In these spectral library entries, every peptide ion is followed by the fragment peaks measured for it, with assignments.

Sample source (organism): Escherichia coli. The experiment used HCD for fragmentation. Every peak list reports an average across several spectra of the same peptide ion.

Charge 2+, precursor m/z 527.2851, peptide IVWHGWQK
-----
	mz 110.072 y 20 assignment imm H
	mz 120.082 y 16
	mz 129.103 y 100 assignment y1-H2O
	mz 130.088 y 7 assignment y1-NH3
	mz 136.077 y 19
	mz 147.114 y 12 assignment y1
	mz 159.093 y 22 assignment imm W
	mz 169.135 y 7
	mz 175.120 y 39
	mz 185.166 y 37 assignment a2
	mz 204.136 y 6
	mz 213.161 y 11 assignment b2
	mz 231.151 y 11
	mz 233.167 y 9
	mz 244.132 y 15
	mz 261.161 y 6
	mz 276.172 y 6
	mz 324.148 y 7
	mz 328.172 y 6 assignment y5^2
	mz 387.202 y 12
	mz 412.698 y 8 assignment y6-NH3^2
	mz 421.212 y 17 assignment y6^2
	mz 434.746 y 7
	mz 445.242 y 22
	mz 470.746 y 8 assignment y7^2
	mz 518.274 y 20 assignment y4
	mz 520.934 y 7
	mz 521.264 y 10
	mz 529.763 y 10
	mz 595.284 y 29
	mz 651.827 y 72
	mz 655.335 y 18 assignment y5
	mz 686.368 y 8
	mz 712.357 y 6
	mz 725.362 y 76
	mz 725.862 y 77
	mz 841.416 y 31 assignment y6
	mz 889.476 y 7
	mz 1128.533 y 6
	mz 1275.604 y 6
-----
Confidence: very strong, 99%

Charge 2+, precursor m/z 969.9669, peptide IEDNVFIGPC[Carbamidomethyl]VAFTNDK
-----
	mz 120.081 y 17 assignment imm F
	mz 129.103 y 14 assignment y1-H2O
	mz 136.076 y 17
	mz 147.113 y 16 assignment y1
	mz 159.091 y 16
	mz 175.119 y 9
	mz 187.107 y 10
	mz 214.119 y 10 assignment internal NV
	mz 215.139 y 21 assignment a2
	mz 243.134 y 30 assignment b2
	mz 329.145 y 28 assignment internal DNV
	mz 341.108 y 10 assignment internal EDN-H2O
	mz 358.162 y 15 assignment b3
	mz 359.118 y 18 assignment internal EDN
	mz 361.188 y 12 assignment internal NVF
	mz 363.185 y 11
	mz 376.184 y 12 assignment y3
	mz 389.145 y 11
	mz 412.183 y 11
	mz 430.194 y 13
	mz 440.178 y 10
	mz 458.188 y 27 assignment internal EDNV
	mz 472.203 y 22 assignment b4
	mz 476.215 y 9 assignment internal DNVF
	mz 477.231 y 32 assignment y4
	mz 526.251 y 22 assignment y9^2
	mz 543.280 y 16 assignment a5
	mz 554.250 y 11 assignment b5-NH3
	mz 571.273 y 27 assignment b5
	mz 605.260 y 10
	mz 624.300 y 30 assignment y5
	mz 673.319 y 12
	mz 695.337 y 31 assignment y6
	mz 701.315 y 12 assignment b6-NH3
	mz 718.341 y 12 assignment b6
	mz 854.402 y 10
	mz 1051.490 y 29 assignment y9
	mz 1108.511 y 100 assignment y10
	mz 1221.597 y 31 assignment y11
	mz 1368.666 y 34 assignment y12
-----
Confidence: very strong, 99%

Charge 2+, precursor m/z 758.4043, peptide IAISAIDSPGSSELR
-----
	mz 110.072 y 11
	mz 120.081 y 6
	mz 124.550 y 19
	mz 129.102 y 8
	mz 136.076 y 22
	mz 157.134 y 37 assignment a2
	mz 173.128 y 8 assignment internal IS-CO
	mz 175.119 y 21 assignment y1
	mz 183.113 y 10 assignment internal IS-H2O
	mz 185.128 y 81 assignment b2
	mz 201.123 y 20 assignment internal IS
	mz 226.118 y 7
	mz 229.118 y 6 assignment internal ID
	mz 242.149 y 7
	mz 249.160 y 18
	mz 253.191 y 10
	mz 254.150 y 35
	mz 288.203 y 13 assignment y2
	mz 298.212 y 15 assignment b3
	mz 299.061 y 6
	mz 300.155 y 5 assignment internal AID
	mz 301.785 y 23
	mz 325.187 y 49
	mz 343.198 y 45 assignment internal AISA
	mz 357.249 y 6 assignment a4
	mz 367.233 y 12 assignment b4-H2O
	mz 385.245 y 14 assignment b4
	mz 428.286 y 10 assignment a5
	mz 438.271 y 15 assignment b5-H2O
	mz 456.281 y 32 assignment b5
	mz 648.329 y 6 assignment y6
	mz 741.391 y 10
	mz 745.383 y 68 assignment y7
	mz 832.415 y 83 assignment y8
	mz 929.429 y 6 assignment y9-H2O
	mz 947.442 y 100 assignment y9
	mz 1060.526 y 59 assignment y10
	mz 1131.564 y 32 assignment y11
	mz 1218.595 y 61 assignment y12
	mz 1331.674 y 8 assignment y13
-----
Confidence: very strong, 99%

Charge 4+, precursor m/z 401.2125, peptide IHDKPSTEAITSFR
-----
	mz 115.087 y 11
	mz 116.071 y 16
	mz 120.081 y 37 assignment imm F
	mz 129.103 y 61
	mz 130.087 y 11
	mz 136.076 y 16
	mz 143.118 y 15
	mz 147.113 y 18
	mz 157.097 y 12
	mz 157.134 y 10
	mz 158.093 y 16 assignment y1-NH3
	mz 161.092 y 9
	mz 166.061 y 23
	mz 173.129 y 77
	mz 175.119 y 72 assignment y1
	mz 187.144 y 12 assignment internal IT-CO
	mz 197.129 y 15 assignment internal IT-H2O
	mz 201.124 y 18
	mz 207.113 y 18
	mz 215.139 y 16 assignment internal IT
	mz 223.156 y 10 assignment a2
	mz 234.124 y 15
	mz 251.151 y 42 assignment b2
	mz 253.094 y 9 assignment internal HD
	mz 305.161 y 14 assignment y2-NH3
	mz 322.188 y 35 assignment y2
	mz 366.177 y 12 assignment b3
	mz 409.220 y 90 assignment y3
	mz 433.705 y 15
	mz 454.728 y 11 assignment b8^2
	mz 472.236 y 10
	mz 474.247 y 13
	mz 476.249 y 13
	mz 481.241 y 10 assignment b9-H2O^2
	mz 490.247 y 23 assignment b9^2
	mz 492.260 y 9 assignment y4-H2O
	mz 510.268 y 100 assignment y4
	mz 601.367 y 62
	mz 729.342 y 9
	mz 979.487 y 11 assignment b9
-----
Confidence: very strong, 99%